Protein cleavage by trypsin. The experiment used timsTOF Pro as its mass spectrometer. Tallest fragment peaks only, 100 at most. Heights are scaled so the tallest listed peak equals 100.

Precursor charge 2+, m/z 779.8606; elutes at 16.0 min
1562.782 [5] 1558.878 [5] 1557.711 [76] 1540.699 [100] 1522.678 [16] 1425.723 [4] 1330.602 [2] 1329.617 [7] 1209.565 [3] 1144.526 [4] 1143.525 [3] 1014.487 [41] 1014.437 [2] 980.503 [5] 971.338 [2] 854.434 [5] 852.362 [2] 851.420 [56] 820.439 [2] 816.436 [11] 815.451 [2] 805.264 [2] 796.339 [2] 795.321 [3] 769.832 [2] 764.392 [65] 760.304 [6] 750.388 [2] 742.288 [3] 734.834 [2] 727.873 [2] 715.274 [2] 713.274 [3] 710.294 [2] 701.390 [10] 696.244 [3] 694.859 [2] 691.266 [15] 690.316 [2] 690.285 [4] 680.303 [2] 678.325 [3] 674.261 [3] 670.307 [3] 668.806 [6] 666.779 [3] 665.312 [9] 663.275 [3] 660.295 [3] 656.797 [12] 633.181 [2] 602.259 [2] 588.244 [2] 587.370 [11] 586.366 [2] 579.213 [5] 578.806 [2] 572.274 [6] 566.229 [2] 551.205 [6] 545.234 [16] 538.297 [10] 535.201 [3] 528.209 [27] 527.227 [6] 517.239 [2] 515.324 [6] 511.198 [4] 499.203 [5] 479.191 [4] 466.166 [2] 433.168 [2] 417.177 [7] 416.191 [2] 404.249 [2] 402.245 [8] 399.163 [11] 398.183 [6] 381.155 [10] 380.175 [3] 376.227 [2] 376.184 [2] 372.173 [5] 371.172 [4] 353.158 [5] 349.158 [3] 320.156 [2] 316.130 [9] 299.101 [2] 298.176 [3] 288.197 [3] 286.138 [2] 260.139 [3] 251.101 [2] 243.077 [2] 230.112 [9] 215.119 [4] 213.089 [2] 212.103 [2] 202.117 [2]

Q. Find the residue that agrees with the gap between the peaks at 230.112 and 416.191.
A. The spacing of 186.079 matches tryptophan (W), whose residue mass is 186.079.

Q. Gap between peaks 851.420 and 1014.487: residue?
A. The two peaks differ by 163.067; this matches tyrosine (Y), residue mass 163.063.

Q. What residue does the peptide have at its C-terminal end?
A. Arginine (R)

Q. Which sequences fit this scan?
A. QTWEYSPEYSIR, very high

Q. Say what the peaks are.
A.
a2: 202.117
b2-H2O: 212.103
b2-NH3: 213.089
b2: 230.112
internal YS: 251.101
internal WE: 316.130
b3-H2O: 398.183
b3-NH3: 399.163
b3: 416.191
internal TWE: 417.177
internal WEY: 479.191
a4: 517.239
b4-H2O: 527.227
b4-NH3: 528.209
y4: 538.297
b4: 545.234
y9^2: 572.274
y10-NH3^2: 656.797
y10^2: 665.312
b5-H2O: 690.285
b5-NH3: 691.266
y6: 764.392
b6: 795.321
y7: 851.420
y8: 1014.487
y9: 1143.525
y9 isotope: 1144.526
y10: 1329.617